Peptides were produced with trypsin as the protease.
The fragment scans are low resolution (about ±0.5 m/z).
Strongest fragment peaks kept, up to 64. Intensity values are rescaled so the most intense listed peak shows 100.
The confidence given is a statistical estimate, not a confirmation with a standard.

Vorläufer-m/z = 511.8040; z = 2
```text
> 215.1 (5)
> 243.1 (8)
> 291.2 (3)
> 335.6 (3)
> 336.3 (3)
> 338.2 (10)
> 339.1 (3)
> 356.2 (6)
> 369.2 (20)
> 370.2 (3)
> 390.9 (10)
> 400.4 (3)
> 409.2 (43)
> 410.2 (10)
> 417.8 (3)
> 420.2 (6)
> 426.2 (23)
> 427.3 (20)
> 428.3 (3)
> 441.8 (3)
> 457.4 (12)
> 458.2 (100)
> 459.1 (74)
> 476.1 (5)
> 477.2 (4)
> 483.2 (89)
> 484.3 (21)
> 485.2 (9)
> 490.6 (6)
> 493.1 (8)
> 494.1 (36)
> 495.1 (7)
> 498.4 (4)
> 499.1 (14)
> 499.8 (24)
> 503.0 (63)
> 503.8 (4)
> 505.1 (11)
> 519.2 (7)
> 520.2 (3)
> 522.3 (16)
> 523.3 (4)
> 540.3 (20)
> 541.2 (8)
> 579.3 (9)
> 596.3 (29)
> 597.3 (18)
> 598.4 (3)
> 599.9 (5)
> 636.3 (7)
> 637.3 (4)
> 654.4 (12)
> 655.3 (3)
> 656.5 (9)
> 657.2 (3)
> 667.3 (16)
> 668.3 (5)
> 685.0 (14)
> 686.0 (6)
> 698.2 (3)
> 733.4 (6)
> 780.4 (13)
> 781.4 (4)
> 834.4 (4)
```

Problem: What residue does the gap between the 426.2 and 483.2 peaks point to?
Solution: Gap: 57.0 | Match: glycine (G) | Residue mass: 57.0

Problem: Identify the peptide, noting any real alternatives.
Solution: ELLALGGPPR
Conf.: very high

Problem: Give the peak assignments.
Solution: a2 (215.1), b2 (243.1), b3-H2O (338.2), b3 (356.2), y3 (369.2), y3 13C (370.2), y8²⁺ (390.9), b4-H2O (409.2), b4-H2O 13C (410.2), y4 (426.2), b4 (427.3), b4 13C (428.3), y5 (483.2), y5 13C (484.3), precursor-H2O²⁺ (503.0), b5-H2O (522.3), b5-H2O 13C (523.3), b5 (540.3), b5 13C (541.2), b6-H2O or y6-NH3 (579.3), y6 (596.3), b7-H2O (636.3), b7-H2O 13C (637.3), b7 (654.4), b7 13C (655.3), y7 (667.3), y7 13C (668.3), b8-H2O (733.4), y8 (780.4), y8 13C (781.4)